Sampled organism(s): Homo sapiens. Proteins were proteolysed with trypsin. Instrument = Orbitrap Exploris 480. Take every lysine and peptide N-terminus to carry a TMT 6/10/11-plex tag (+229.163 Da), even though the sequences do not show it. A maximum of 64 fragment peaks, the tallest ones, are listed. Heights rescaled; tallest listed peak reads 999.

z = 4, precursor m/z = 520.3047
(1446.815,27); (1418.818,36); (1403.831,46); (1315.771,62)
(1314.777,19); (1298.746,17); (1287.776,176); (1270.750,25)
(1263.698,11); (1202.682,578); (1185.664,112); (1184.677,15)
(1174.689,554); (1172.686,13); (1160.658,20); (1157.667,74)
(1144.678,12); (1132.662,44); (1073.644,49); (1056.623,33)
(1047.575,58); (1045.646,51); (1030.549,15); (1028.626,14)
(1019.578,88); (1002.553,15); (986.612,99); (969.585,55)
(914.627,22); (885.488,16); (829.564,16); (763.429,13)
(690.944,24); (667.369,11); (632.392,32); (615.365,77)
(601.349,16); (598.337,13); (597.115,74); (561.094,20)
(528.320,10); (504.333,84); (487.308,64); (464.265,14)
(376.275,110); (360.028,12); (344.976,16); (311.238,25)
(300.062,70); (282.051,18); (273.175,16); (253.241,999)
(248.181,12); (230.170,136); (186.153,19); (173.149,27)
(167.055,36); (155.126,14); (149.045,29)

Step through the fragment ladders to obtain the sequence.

With m/z 520.3047 and charge 4+, the precursor has a neutral mass of 2077.190 Da.

The y series is read from the C-terminus and starts from water plus a proton (19.018):
y1 376.275: +357.257 = K(+229.16)
y2 504.333: +128.058 = Q
y3 632.392: +128.059 = Q
y4 763.429: +131.037 = M
Intact peptide (MH+) less the final y ion: 1314.77 = residues not identified by this step

The b-ion series, read from the N-terminus, with a start of 1.007 (one proton):
b 986.612: +985.605 = residues not identified by this step
b 1073.644: +87.032 = S
b 1202.682: +129.038 = E
b 1315.771: +113.089 = L/I
b 1446.815: +131.044 = M
Gap from the last b ion to MH+ - H2O: 613.37 = residues not identified by this step

Putting the steps together: <985.605>SELMQQK. This is not a full sequence. Mass does not tell L from I, so L stands for either.

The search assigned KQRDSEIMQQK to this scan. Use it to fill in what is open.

985.605: [TMT6plex]-K[TMT6plex]QRD, 985.607 by calculation
The whole peptide comes to 2077.192 Da, against 2077.190 measured.

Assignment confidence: 98%
Interpreted peaks:
* 230.170 = cleaved tag
* 376.275 = y1
* 487.308 = y2-NH3
* 504.333 = y2
* 528.320 = b5-H2O^2
* 615.365 = y3-NH3
* 632.392 = y3
* 763.429 = y4
* 969.585 = b4-NH3
* 986.612 = b4
* 1045.646 = a5
* 1056.623 = b5-NH3
* 1073.644 = b5
* 1174.689 = a6
* 1184.677 = b6-H2O
* 1185.664 = b6-NH3
* 1202.682 = b6
* 1287.776 = a7
* 1298.746 = b7-NH3
* 1315.771 = b7
* 1418.818 = a8
* 1446.815 = b8